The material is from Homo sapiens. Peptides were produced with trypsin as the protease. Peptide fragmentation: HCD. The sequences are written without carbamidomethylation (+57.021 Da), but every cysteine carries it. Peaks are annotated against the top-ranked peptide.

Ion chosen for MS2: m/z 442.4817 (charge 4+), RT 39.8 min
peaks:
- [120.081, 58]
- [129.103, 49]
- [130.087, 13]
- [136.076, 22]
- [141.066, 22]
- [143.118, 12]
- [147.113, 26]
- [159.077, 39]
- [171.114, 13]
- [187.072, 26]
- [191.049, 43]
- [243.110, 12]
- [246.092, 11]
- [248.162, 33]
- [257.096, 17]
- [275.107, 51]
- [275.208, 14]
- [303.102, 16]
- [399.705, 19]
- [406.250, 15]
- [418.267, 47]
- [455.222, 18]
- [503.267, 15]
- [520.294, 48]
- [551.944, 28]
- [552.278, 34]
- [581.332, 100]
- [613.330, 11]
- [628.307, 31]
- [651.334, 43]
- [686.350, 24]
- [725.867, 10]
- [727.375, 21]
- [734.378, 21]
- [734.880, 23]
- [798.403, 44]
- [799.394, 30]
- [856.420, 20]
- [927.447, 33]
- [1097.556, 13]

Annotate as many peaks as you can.
120.081 = F immonium, 129.103 = y1-H2O, 130.087 = y1-NH3, 143.118 = a2, 147.113 = y1, 159.077 = internal GE-CO, 171.114 = b2, 187.072 = internal GE, 243.110 = internal NQ, 246.092 = internal MN, 275.208 = y2, 399.705 = y6 2+, 406.250 = y3, 455.222 = y7-H2O 2+, 503.267 = y4-NH3, 520.294 = y4, 551.944 = y14 3+, 552.278 = y14 3+ isotope, 613.330 = y10 2+, 651.334 = y5, 725.867 = y12-NH3 2+, 734.378 = y12 2+, 734.880 = y12 2+ isotope, 798.403 = y6, 927.447 = y7, 1097.556 = y9

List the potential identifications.
IGENQKAVEFMNMKK
Confidence: near certain, 99%

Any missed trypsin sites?
Yes; the enzyme missed 2, after K6 and K14.

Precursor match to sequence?
A theoretical m/z of 442.4787 puts the error at +6.9 ppm.